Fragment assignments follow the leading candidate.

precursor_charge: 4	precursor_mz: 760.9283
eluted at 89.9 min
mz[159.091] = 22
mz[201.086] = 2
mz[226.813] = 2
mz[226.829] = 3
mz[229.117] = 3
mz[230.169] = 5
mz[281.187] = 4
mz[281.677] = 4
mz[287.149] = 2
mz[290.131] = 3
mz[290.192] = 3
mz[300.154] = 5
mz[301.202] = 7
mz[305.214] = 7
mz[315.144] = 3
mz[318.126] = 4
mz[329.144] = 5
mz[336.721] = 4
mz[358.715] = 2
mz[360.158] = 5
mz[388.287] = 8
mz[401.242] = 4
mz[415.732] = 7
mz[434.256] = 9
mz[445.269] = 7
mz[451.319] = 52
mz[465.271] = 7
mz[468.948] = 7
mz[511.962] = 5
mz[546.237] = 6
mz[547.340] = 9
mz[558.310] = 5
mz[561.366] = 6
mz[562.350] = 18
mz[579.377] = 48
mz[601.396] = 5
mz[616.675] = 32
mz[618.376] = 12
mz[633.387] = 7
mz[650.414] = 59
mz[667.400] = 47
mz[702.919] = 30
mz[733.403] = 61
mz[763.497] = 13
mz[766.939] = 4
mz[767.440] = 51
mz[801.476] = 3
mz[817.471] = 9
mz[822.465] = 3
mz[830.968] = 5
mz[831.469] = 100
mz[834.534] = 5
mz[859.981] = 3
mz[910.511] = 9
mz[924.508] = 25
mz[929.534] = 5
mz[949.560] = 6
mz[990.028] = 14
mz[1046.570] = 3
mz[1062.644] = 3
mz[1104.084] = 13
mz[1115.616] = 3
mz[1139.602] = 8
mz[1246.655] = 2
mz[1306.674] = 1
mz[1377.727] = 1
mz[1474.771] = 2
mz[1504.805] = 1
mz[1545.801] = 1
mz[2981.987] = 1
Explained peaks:
ion	m/z
y1	451.319
y2	579.377
y2 2+	290.192
y3	650.414
y4	763.497
y5	834.534
y6	949.560
y7	1062.644
b1	434.256
b2	547.340
b3	618.376
b4	733.403
b7 2+	667.400
b8 2+	702.919
b9 2+	767.440
b10 2+	831.469
b11 2+	924.508
b12 2+	990.028
b13 2+	1046.570
b14 2+	1104.084
b15 2+	1139.602
y2-H2O	561.366
y2-NH3	562.350
y2-NH3 2+	281.677
y3-NH3	633.387
b10-H2O 2+	822.465
int. AE	201.086
int. LD	229.117
int. QW-CO	287.149
int. WM-CO	290.131
int. IAD	300.154
int. QW	315.144
int. WM	318.126
int. AEQ	329.144
int. MLD	360.158
int. WMLD	546.237
int. PAK(tmtpro)	601.396
int. PAK(tmtpro)AE	801.476
int. PAK(tmtpro)AEQ	929.534
Imm-W	159.091
tag ion	305.214
Peptide call: (tmtpro)-EIADPAK(tmtpro)AEQWMLDALAQK(tmtpro) (65%); or (tmtpro)-EIADPAK(tmtpro)AEQWMIDALAQK(tmtpro) (35%)
Observed mass: 3039.684 Da

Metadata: Biological source: Bdellovibrio bacteriovorus HD100. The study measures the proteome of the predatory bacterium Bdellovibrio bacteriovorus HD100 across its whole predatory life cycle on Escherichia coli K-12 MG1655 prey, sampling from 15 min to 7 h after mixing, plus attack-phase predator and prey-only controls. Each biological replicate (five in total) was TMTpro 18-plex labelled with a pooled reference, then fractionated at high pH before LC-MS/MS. Sample conditions: strain: HD100 and K-12 MG1655; material: cell pellet; genotype: wild type; medium: Ca/HEPES buffer. Enzymatic digestion was performed using trypsin. Spectra from Orbitrap Fusion Lumos.